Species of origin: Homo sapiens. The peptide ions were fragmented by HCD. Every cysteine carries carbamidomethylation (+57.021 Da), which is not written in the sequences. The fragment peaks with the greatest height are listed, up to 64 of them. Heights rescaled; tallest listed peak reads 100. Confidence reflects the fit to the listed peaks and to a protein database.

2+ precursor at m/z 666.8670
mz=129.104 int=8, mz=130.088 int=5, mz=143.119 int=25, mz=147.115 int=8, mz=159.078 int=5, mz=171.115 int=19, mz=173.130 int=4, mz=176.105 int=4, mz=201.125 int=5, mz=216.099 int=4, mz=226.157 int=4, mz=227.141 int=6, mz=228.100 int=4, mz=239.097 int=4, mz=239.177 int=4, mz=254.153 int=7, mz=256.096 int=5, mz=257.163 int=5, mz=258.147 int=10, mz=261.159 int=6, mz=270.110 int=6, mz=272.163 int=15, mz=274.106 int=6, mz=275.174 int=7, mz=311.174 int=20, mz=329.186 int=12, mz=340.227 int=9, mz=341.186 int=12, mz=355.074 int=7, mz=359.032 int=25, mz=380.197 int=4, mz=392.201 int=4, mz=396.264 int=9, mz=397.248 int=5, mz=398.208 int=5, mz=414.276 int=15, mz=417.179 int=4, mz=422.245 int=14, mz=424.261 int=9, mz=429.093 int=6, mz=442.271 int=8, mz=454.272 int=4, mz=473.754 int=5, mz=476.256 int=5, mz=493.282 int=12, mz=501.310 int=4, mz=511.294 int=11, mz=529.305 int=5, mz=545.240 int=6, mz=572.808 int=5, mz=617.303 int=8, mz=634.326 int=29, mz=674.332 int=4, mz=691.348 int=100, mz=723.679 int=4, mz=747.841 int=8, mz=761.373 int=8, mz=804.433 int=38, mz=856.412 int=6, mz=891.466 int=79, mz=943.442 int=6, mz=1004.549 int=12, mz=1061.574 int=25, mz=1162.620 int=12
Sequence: GLTGLSIGPDFQK (0.99)
Modifications: none | Molecular formula: C60H97N15O19 | Monoisotopic mass: 1331.7085 Da | Precursor error: +8.2 ppm | Matched intensity: 73% | Backbone bonds with an ion: 10 of 12 | Organism: Homo sapiens | Precursor neutral mass: 1331.719 Da | Order not fixed by the main ion series: G1-L2, P9-D10
Ion assignments: 691.348 is y6, 891.466 is y8, 804.433 is y7, 634.326 is y5, 1061.574 is y10, 143.119 is a2, 311.174 is b4-H2O, 171.115 is b2, 414.276 is a5, 272.163 is b3, 422.245 is y3, 329.186 is b4, 1162.620 is y11, 1004.549 is y9, 511.294 is b6-H2O, 258.147 is y2-NH3, 424.261 is b5-H2O, 129.104 is y1-H2O, 147.115 is y1, 442.271 is b5, 617.303 is y5-NH3, 275.174 is y2, 254.153 is b3-H2O, 270.110 is int(GPD), 159.078 is int(TG), 572.808 is y11-H2O^2+, 257.163 is y2-H2O, 130.088 is y1-NH3, 529.305 is b6, 201.125 is int(LS), 501.310 is a6, 417.179 is int(GPDF), 173.130 is int(LS-CO)